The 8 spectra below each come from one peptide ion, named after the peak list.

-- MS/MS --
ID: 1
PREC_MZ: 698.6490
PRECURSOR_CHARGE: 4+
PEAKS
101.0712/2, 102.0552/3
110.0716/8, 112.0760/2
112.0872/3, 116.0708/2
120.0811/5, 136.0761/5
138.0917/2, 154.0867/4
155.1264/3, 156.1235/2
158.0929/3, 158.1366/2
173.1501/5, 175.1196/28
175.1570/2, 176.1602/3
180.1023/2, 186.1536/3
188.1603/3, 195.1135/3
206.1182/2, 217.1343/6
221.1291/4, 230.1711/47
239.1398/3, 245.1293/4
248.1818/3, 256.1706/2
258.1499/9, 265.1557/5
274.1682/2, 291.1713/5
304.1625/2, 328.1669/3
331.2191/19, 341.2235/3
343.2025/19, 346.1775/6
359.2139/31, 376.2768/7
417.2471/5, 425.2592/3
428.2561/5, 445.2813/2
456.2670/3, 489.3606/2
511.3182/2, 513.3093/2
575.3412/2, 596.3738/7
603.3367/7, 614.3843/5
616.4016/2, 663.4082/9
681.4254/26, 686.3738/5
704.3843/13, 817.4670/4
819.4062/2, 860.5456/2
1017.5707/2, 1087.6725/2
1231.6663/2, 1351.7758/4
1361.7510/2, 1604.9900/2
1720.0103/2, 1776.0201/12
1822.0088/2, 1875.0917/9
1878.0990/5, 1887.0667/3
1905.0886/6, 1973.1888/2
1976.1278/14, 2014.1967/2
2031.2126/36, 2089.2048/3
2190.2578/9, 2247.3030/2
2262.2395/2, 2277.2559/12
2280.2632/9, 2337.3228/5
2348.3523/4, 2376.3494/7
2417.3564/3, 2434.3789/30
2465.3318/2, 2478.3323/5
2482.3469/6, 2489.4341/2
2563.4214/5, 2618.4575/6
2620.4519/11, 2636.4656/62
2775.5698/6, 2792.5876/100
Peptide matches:
1. (+229.16)-EPFTIAQGK(+229.16)GQK(+229.16)LC(+57.02)EIER | 99%
PTMs: a TMT 6/10/11-plex tag on the N-terminus, a TMT 6/10/11-plex tag on K9, a TMT 6/10/11-plex tag on K12 and carbamidomethylation on C14
Taxon: Homo sapiens
Neutral mass: 2790.567 Da
Matched peaks: 230.1711 = tag ion, 359.2139 = b1, 175.1196 = y1, 331.2191 = a1, 704.3843 = b4, 1776.0201 = y11, 603.3367 = b3, 417.2471 = y3, 120.0811 = Imm-F, 686.3738 = b4-H2O, 817.4670 = b5, 456.2670 = b2, 112.0872 = Imm-R-NH3, 102.0552 = Imm-E, 158.0929 = y1-NH3, 1887.0667 = y12-NH3, 101.0712 = Imm-Q, 575.3412 = a3, 1973.1888 = b12, 1361.7510 = y9, 819.4062 = y6, 304.1625 = y2

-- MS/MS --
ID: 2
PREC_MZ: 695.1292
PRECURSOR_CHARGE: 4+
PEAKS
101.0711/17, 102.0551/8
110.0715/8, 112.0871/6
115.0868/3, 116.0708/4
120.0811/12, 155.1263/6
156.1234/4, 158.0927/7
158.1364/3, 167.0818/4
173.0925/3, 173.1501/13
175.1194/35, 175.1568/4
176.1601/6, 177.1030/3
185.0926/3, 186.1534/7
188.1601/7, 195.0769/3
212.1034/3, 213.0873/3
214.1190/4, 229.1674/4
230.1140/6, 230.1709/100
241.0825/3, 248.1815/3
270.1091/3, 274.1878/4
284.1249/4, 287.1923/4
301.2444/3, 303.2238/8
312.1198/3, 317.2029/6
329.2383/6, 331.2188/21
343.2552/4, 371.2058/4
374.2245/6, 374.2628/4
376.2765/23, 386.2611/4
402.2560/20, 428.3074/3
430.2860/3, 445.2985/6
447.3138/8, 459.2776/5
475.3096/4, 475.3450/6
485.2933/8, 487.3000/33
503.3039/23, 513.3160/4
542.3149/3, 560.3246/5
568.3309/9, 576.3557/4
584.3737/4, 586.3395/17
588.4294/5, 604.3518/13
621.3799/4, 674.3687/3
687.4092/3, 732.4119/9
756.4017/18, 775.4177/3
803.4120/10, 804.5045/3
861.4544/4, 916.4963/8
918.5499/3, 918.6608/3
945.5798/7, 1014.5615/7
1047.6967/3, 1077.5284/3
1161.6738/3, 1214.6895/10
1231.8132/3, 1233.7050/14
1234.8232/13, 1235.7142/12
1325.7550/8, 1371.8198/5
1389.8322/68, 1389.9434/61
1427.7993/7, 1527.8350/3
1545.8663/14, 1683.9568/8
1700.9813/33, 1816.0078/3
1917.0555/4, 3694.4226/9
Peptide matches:
1. (+229.16)-TATTQETDGFQVK(+229.16)RPGDVNVR | 99%
PTMs: a TMT 6/10/11-plex tag on the N-terminus and a TMT 6/10/11-plex tag on K13
Taxon: Homo sapiens
Neutral mass: 2776.488 Da
Matched peaks: 230.1709 = tag ion, 175.1194 = y1, 487.3000 = y4, 1700.9813 = y13, 503.3039 = b3, 331.2188 = b1, 402.2560 = b2, 756.4017 = y7, 586.3395 = b4-H2O, 101.0711 = Imm-Q, 604.3518 = b4, 120.0811 = Imm-F, 732.4119 = b5, 102.0551 = Imm-E, 485.2933 = b3-H2O, 1683.9568 = y13-NH3, 303.2238 = a1, 158.0927 = y1-NH3, 112.0871 = Imm-R-NH3, 576.3557 = a4, 371.2058 = y3-NH3, 374.2628 = a2, 861.4544 = b6, 475.3096 = a3, 274.1878 = y2, 1917.0555 = y15, 1077.5284 = b8, 270.1091 = PGD internal, 1816.0078 = y14

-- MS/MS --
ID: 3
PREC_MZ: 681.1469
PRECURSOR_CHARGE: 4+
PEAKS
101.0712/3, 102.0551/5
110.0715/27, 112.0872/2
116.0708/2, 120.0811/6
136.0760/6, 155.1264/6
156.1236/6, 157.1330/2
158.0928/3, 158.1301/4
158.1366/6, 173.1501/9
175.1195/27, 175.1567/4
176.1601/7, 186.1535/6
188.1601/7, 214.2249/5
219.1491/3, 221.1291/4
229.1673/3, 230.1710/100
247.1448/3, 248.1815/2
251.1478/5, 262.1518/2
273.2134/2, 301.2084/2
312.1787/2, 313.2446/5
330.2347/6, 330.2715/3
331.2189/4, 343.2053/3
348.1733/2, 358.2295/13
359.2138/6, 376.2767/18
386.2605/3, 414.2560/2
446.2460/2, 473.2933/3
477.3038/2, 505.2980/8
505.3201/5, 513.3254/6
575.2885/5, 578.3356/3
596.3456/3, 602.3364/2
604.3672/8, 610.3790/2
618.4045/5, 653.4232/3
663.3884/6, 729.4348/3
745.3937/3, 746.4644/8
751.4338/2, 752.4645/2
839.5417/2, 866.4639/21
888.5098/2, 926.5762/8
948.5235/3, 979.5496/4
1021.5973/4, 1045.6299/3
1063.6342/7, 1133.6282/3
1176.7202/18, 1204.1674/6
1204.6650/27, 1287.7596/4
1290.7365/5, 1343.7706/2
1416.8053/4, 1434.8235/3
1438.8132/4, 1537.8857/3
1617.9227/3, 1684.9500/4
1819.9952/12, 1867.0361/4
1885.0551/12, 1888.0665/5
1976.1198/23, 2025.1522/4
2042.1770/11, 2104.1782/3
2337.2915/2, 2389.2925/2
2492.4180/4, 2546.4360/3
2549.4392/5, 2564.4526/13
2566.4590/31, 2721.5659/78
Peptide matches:
1. (+229.16)-ESELK(+229.16)LEEK(+229.16)SDQLEK(+229.16) | 90%
PTMs: a TMT 6/10/11-plex tag on the N-terminus, a TMT 6/10/11-plex tag on K5, a TMT 6/10/11-plex tag on K9 and a TMT 6/10/11-plex tag on K15
Taxon: Homo sapiens
Neutral mass: 2720.558 Da
Matched peaks: 230.1710 = tag ion, 2721.5659 = prec, 1976.1198 = b11, 376.2767 = y1, 746.4644 = y4, 359.2138 = b1, 575.2885 = b3, 102.0551 = Imm-E, 618.4045 = y3, 505.3201 = y2, 979.5496 = b11-H2O++, 1416.8053 = b8, 331.2189 = a1, 1287.7596 = b7, 1045.6299 = b5, 729.4348 = y4-NH3, 101.0712 = Imm-Q, 2104.1782 = b12, 1434.8235 = y8, 948.5235 = y6, 446.2460 = b2

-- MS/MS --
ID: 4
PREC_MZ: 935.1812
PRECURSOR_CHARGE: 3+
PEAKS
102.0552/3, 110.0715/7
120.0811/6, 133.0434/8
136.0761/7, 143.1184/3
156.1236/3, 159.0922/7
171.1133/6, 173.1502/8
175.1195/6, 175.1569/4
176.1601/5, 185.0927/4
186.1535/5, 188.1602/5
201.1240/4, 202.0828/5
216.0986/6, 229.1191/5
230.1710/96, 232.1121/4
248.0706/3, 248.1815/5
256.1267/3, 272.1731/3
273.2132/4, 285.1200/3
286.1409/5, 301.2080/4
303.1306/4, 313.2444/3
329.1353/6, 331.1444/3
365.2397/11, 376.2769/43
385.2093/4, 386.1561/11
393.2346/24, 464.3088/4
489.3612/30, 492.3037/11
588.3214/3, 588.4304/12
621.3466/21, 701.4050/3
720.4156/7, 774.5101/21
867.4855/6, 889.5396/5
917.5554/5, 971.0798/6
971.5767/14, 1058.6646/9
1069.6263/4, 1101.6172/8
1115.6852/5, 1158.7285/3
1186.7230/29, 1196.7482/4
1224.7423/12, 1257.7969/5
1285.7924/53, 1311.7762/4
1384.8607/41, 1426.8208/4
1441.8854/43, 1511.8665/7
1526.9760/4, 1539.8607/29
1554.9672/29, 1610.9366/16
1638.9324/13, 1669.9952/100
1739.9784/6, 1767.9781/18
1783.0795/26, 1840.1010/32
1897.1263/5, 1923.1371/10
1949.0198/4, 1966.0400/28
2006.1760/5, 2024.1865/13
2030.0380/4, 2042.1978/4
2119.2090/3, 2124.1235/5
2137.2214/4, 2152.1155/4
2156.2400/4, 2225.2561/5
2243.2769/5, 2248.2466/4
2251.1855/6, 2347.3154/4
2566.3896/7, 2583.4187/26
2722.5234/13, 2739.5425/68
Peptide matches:
1. (+229.16)-YVEVFK(+229.16)SNNVEM(+15.99)DWVLK(+229.16) | 99%
PTMs: a TMT 6/10/11-plex tag on the N-terminus, a TMT 6/10/11-plex tag on K6, oxidation on M12 and a TMT 6/10/11-plex tag on K17
Taxon: Homo sapiens
Neutral mass: 2802.522 Da
Matched peaks: 230.1710 = tag ion, 376.2769 = y1, 489.3612 = y2, 1539.8607 = b9, 1966.0400 = b13-CH4SO, 393.2346 = b1, 621.3466 = b3, 774.5101 = y4, 1767.9781 = b11, 1610.9366 = a10, 1638.9324 = b10, 1224.7423 = b6, 588.4304 = y3, 365.2397 = a1, 492.3037 = b2, 1101.6172 = y7-CH4SO, 1511.8665 = a9, 720.4156 = b4, 159.0922 = Imm-W, 136.0761 = Imm-Y, 1739.9784 = a11, 120.0811 = Imm-F, 867.4855 = b5, 2251.1855 = b15-CH4SO, 889.5396 = y5, 2152.1155 = b14-CH4SO, 1196.7482 = a6, 2248.2466 = y15-CH4SO, 2347.3154 = y16-CH4SO, 2030.0380 = b13, 1311.7762 = b7, 464.3088 = a2, 2119.2090 = y14-CH4SO, 102.0552 = Imm-E

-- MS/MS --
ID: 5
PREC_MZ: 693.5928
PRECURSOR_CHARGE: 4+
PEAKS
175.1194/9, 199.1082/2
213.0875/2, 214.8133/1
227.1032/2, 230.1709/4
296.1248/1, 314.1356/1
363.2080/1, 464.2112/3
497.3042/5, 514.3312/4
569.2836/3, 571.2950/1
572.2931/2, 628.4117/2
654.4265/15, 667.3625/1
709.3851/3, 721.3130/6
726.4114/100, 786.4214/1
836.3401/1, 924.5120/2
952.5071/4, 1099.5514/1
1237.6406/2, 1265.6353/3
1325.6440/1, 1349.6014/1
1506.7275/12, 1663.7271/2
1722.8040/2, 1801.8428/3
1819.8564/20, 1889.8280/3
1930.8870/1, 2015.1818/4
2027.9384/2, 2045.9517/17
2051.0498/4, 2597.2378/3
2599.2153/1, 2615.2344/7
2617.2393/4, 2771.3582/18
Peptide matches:
1. (+229.16)-AGRPDPEPSEPSK(+229.16)EDQESSDR | 90%
PTMs: a TMT 6/10/11-plex tag on the N-terminus and a TMT 6/10/11-plex tag on K13
Taxon: Homo sapiens
Neutral mass: 2770.342 Da
Matched peaks: 726.4114 = b5, 1819.8564 = y14, 2771.3582 = prec, 2045.9517 = y16, 1506.7275 = y11, 175.1194 = y1, 721.3130 = y6, 497.3042 = b3-NH3, 2051.0498 = b15, 952.5071 = b7, 514.3312 = b3, 230.1709 = tag ion, 709.3851 = b5-NH3, 1265.6353 = b10, 464.2112 = y4, 2597.2378 = b20, 1801.8428 = y14-H2O, 924.5120 = a7, 213.0875 = PD internal, 227.1032 = PE internal, 199.1082 = PE-CO internal, 2027.9384 = y16-H2O, 1722.8040 = y13, 1237.6406 = a10, 836.3401 = y7, 296.1248 = EPS-H2O internal, 314.1356 = EPS internal, 786.4214 = PSK(+229.16)ED internal, 1930.8870 = y15-H2O

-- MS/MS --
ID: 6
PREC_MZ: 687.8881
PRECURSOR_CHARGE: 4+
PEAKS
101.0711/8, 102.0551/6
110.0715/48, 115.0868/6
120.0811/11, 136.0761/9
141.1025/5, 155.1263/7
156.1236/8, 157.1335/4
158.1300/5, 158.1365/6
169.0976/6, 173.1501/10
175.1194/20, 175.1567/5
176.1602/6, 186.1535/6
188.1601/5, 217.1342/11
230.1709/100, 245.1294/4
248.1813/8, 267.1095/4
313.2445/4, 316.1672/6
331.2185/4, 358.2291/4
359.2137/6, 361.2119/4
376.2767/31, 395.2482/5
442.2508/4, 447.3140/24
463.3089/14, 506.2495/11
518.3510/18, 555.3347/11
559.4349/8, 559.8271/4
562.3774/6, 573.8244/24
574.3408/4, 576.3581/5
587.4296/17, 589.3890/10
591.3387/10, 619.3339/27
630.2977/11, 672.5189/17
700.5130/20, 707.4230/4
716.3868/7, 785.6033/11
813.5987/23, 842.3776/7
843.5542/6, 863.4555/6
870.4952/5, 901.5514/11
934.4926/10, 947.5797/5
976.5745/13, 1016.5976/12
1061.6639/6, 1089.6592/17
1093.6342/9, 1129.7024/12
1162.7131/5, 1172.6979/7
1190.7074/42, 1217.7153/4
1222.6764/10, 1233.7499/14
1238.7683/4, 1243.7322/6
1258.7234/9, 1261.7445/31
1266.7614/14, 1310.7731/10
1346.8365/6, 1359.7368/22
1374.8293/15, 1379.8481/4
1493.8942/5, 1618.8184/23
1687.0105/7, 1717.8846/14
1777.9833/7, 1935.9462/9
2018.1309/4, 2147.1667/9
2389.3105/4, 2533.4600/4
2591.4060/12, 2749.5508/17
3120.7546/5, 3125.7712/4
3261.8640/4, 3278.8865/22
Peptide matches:
1. (+229.16)-K(+229.16)ILPESFFK(+229.16)EPDSGSHSR | 90%
PTMs: a TMT 6/10/11-plex tag on the N-terminus, a TMT 6/10/11-plex tag on K1 and a TMT 6/10/11-plex tag on K9
Taxon: Homo sapiens
Neutral mass: 2747.523 Da
Matched peaks: 230.1709 = tag ion, 110.0715 = Imm-H, 447.3140 = b4-NH3++, 813.5987 = b3, 175.1194 = y1, 700.5130 = b2, 672.5189 = a2, 587.4296 = b1, 120.0811 = Imm-F, 630.2977 = y6, 785.6033 = a3, 1935.9462 = y15, 559.4349 = a1, 842.3776 = y8, 102.0551 = Imm-E

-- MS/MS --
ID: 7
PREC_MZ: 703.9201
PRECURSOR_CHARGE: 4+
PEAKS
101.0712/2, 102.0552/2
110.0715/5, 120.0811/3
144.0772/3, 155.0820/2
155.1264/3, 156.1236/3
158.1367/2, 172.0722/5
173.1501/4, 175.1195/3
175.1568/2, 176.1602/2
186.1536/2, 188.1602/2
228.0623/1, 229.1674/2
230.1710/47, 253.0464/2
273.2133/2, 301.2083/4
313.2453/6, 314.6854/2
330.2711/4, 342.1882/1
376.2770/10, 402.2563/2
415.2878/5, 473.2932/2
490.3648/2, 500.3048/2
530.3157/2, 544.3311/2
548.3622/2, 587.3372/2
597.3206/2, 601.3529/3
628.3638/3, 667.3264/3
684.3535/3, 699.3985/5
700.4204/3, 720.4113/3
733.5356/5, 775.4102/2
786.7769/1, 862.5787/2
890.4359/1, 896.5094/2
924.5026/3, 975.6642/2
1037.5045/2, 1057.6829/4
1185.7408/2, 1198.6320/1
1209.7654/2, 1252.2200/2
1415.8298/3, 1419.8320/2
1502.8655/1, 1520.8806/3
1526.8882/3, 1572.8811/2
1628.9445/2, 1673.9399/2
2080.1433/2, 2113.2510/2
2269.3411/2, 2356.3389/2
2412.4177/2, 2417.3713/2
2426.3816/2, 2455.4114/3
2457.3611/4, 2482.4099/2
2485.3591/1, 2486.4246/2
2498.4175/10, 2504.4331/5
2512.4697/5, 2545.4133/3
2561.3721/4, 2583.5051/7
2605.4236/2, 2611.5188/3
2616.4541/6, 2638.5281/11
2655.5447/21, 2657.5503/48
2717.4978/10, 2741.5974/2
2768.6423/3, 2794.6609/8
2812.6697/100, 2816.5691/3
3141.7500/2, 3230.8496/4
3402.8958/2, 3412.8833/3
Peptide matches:
1. (+229.16)-ATAAGVK(+229.16)QTESTSFLEK(+229.16)K(+229.16) | 90%
PTMs: a TMT 6/10/11-plex tag on the N-terminus, a TMT 6/10/11-plex tag on K7, a TMT 6/10/11-plex tag on K17 and a TMT 6/10/11-plex tag on K18
Taxon: Homo sapiens
Neutral mass: 2811.651 Da
Matched peaks: 2812.6697 = prec, 230.1710 = tag ion, 376.2770 = y1, 733.5356 = y2, 2512.4697 = y17, 1057.6829 = b7, 301.2083 = b1, 700.4204 = b6, 601.3529 = b5, 1415.8298 = b10, 1526.8882 = y9, 120.0811 = Imm-F, 473.2932 = b3, 1185.7408 = b8, 975.6642 = y4, 402.2563 = b2, 273.2133 = a1, 862.5787 = y3, 2113.2510 = y12, 544.3311 = b4, 2269.3411 = y14, 2080.1433 = b16, 1209.7654 = y6, 102.0552 = Imm-E, 101.0712 = Imm-Q, 1502.8655 = b11

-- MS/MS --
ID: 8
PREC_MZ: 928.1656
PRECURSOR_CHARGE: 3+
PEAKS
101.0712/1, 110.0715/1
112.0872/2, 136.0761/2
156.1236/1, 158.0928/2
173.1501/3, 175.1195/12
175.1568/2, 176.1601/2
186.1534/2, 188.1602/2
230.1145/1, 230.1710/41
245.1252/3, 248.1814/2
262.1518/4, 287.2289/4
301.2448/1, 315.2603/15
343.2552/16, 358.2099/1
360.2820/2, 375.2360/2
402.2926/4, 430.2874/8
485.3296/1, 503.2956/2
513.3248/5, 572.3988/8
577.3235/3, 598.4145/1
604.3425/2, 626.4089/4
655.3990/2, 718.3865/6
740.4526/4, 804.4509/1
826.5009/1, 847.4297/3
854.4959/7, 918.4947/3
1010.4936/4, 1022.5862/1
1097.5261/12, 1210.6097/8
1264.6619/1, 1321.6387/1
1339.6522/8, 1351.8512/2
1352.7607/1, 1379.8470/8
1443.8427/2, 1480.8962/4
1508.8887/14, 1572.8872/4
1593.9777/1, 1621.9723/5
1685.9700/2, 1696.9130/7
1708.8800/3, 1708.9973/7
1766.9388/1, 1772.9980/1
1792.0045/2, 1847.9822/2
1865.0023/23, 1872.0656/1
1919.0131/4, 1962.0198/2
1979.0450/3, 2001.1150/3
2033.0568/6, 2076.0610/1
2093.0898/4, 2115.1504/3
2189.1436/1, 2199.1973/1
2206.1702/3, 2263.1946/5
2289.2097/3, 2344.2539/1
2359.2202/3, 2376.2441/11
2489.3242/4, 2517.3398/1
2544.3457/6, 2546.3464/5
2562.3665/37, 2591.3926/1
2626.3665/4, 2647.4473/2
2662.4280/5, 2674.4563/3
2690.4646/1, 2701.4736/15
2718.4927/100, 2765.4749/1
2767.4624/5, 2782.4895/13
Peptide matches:
1. (+229.16)-ISM(+15.99)INNPAK(+229.16)EISYENTQISR | 99%
PTMs: a TMT 6/10/11-plex tag on the N-terminus, oxidation on M3 and a TMT 6/10/11-plex tag on K9
Taxon: Homo sapiens
Neutral mass: 2781.475 Da
Matched peaks: 230.1710 = tag ion, 1865.0023 = y14, 343.2552 = b1, 315.2603 = a1, 1508.8887 = b10-CH4SO, 2782.4895 = prec, 175.1195 = y1, 1097.5261 = y9, 2376.2441 = y19-CH4SO, 1210.6097 = y10, 1339.6522 = y11, 1379.8470 = b9-CH4SO, 430.2874 = b2, 1708.9973 = b12-CH4SO, 1696.9130 = y12, 854.4959 = b6-CH4SO, 718.3865 = y6, 513.3248 = b3-CH4SO, 1621.9723 = b11-CH4SO, 2093.0898 = y16, 1010.4936 = y8, 402.2926 = a2, 1572.8872 = b10, 740.4526 = b5-CH4SO, 626.4089 = b4-CH4SO, 262.1518 = y2, 918.4947 = b6, 1979.0450 = y15, 2206.1702 = y17, 2289.2097 = y18-CH4SO, 2001.1150 = b14-CH4SO, 577.3235 = b3, 847.4297 = y7, 2115.1504 = b15-CH4SO, 245.1252 = y2-NH3, 158.0928 = y1-NH3, 375.2360 = y3, 1443.8427 = b9, 1685.9700 = b11, 604.3425 = y5, 655.3990 = PAK(+229.16)E internal, 112.0872 = Imm-R-NH3, 503.2956 = y4, 1847.9822 = y14-NH3, 1962.0198 = y15-NH3, 136.0761 = Imm-Y, 804.4509 = b5, 1772.9980 = b12, 1022.5862 = b8-CH4SO, 101.0712 = Imm-Q, 2344.2539 = b17-CH4SO, 2076.0610 = y16-NH3, 358.2099 = y3-NH3, 2189.1436 = y17-NH3, 1321.6387 = y11-H2O, 1872.0656 = b13-CH4SO

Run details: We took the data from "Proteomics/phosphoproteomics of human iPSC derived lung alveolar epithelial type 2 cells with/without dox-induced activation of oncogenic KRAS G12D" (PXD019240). Sample source (organism): Homo sapiens. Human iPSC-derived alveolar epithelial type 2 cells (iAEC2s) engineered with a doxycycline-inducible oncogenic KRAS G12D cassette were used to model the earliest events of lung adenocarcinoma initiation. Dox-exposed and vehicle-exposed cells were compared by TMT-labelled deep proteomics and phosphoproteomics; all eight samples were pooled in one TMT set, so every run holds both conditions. Tryptic digestion, TMT 10-plex labelling of eight samples, pooling, basic reversed-phase HPLC into 12 fractions; each fraction analysed directly for proteome and after phosphopeptide enrichment; HCD on Q Exactive HF-X; MaxQuant/Andromeda peak lists. Proteins were subjected to digestion with trypsin. Instrument = Q Exactive HF-X. The peak lists were processed by MaxQuant, which moves fragments of known charge to their 1+ m/z.